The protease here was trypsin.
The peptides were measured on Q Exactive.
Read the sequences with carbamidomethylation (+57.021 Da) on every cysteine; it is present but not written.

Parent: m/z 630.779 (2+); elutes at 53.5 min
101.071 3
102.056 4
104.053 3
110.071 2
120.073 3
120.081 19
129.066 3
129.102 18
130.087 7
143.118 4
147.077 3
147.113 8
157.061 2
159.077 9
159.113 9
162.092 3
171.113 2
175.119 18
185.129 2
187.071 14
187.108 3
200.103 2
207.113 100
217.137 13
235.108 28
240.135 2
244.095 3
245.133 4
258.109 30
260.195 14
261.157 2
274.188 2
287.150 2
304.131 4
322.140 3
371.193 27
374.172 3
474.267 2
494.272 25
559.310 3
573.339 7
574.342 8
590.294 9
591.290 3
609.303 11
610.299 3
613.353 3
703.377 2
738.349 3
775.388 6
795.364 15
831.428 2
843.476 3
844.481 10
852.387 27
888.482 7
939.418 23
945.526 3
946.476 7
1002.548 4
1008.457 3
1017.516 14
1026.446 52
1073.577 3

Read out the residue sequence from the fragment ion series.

Since the precursor at m/z 630.779 has charge 2+, its neutral mass is 1259.543 Da.

Take water plus a proton (19.018) as the start and read the y series from the C-terminus:
y1 175.119: +156.101 = R
y2 274.188: +99.069 = V
y4 494.272: +220.084 = a gap, perhaps G + Y
y5 609.303: +115.031 = D
y6 738.349: +129.046 = E
y7 795.364: +57.015 = G
y8 852.387: +57.023 = G
y9 939.418: +87.031 = S
y10 1026.446: +87.028 = S
From the end of the y ladder to the whole peptide (MH+): 234.10 = a gap, perhaps A + Y, or F + S, or H + P

b ladder (N-terminus first), start = proton (1.007):
b2 235.108: +234.101 = a gap, perhaps A + Y, or F + S, or H + P
b3 322.140: +87.032 = S

These steps get as far as <gap 234.101>SSGGED<gap 220.084>VR, leaving the gaps open.

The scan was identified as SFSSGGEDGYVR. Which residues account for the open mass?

SF weighs 234.100, for the gap of 234.101.
GY weighs 220.085, for the gap of 220.084.
Peptide mass: 1259.542 Da (calculated).

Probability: 99%
Matched peaks: 207.11 = a2 | 1026.45 = y10 | 235.11 = b2 | 852.39 = y8 | 494.27 = y4 | 939.42 = y9 | 120.08 = imm(F) | 175.12 = y1 | 795.36 = y7 | 187.07 = int GE | 609.30 = y5 | 159.08 = int GE-CO | 304.13 = b3-H2O | 102.06 = imm(E) | 322.14 = b3 | 244.10 = int GGE | 738.35 = y6 | 591.29 = y5-H2O | 274.19 = y2